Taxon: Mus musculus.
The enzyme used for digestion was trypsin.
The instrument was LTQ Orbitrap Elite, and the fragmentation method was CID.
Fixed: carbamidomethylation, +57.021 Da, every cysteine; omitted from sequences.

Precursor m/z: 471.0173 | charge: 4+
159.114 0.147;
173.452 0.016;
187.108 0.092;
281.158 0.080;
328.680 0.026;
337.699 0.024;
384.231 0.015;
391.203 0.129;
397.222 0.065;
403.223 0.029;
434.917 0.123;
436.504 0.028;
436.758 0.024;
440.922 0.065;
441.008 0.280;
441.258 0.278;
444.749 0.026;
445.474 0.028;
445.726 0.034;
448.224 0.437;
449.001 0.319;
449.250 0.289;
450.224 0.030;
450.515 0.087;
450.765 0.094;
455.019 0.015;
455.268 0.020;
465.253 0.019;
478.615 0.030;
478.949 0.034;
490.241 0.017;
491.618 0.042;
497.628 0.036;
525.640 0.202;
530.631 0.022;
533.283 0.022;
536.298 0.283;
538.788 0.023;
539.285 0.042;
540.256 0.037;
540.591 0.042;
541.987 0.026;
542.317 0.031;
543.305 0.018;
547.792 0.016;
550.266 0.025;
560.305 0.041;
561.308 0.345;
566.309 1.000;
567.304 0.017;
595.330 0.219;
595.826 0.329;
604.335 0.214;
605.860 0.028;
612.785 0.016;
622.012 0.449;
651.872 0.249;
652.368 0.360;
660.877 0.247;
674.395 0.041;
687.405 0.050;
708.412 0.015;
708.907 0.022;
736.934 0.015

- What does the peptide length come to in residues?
  It has 16 residues.

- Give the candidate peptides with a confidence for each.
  {"QEIHYARPVIILGPM[Oxidation]K": 0.99}

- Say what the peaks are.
  448.224 = y4; 652.368 = b11-NH3^2; 561.308 = y5; 595.826 = b10-NH3^2; 651.872 = b11-H2O^2; 660.877 = b11^2; 595.330 = b10-H2O^2; 604.335 = b10^2; 391.203 = y3; 281.158 = y5^2; 440.922 = b11^3; 687.405 = y12^2; 539.285 = b9-NH3^2; 674.395 = y6; 478.949 = b12^3 isotope; 542.317 = y14^3 isotope; 478.615 = b12^3; 403.223 = b10^3; 541.987 = y14^3; 337.699 = y6^2; 538.788 = b9-H2O^2; 708.907 = b12-NH3^2; 455.268 = precursor-CH4SO^4 isotope; 490.241 = b4-H2O; 547.792 = b9^2; 455.019 = precursor-CH4SO^4; 708.412 = b12-H2O^2

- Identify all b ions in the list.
  b9, b10, b11 and b12.

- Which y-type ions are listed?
  y3, y4, y5, y6, y12 and y14.

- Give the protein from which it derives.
  Disks large homolog 3 (Dlg3, P70175), residues 654 to 669.